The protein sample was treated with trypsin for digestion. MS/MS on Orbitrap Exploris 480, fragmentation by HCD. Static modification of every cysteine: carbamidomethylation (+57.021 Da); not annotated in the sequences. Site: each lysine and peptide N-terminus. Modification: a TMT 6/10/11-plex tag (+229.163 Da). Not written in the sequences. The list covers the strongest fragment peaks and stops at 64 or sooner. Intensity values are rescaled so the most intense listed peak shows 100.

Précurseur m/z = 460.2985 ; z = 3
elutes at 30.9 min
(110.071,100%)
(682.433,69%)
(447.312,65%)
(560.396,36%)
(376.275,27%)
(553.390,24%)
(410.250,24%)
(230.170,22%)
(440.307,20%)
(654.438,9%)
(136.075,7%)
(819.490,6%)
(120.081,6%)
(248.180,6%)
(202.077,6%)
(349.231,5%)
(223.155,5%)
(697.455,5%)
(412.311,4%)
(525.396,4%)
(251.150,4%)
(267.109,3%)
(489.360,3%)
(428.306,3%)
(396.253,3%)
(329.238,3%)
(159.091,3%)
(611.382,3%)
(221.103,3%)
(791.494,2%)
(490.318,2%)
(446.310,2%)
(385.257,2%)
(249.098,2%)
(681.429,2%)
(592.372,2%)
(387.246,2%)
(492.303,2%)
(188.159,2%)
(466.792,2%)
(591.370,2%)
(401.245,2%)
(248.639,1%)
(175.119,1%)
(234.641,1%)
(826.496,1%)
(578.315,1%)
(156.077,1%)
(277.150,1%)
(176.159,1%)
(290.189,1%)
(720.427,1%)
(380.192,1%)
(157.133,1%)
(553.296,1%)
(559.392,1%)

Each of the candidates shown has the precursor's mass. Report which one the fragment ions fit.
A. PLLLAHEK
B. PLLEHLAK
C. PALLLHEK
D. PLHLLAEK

Answer: B, PLLEHLAK.

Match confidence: confident
Explained peaks: H immonium (110.071); int(HL-CO) (223.155); whole tag (230.170); int(EH-H2O) (249.098); int(HL) (251.150); int(EH) (267.109); y4^2+ (349.231); y1 (376.275); int(LEH) (380.192); b5-H2O^2+ (401.245); b5^2+ (410.250); a2 (412.311); b2 (440.307); y2 (447.312); b6^2+ (466.792); a3 (525.396); b3 (553.390); y3 (560.396); a4 (654.438); b4 (682.433); y4 (697.455); a5 (791.494); b5 (819.490); y5 (826.496)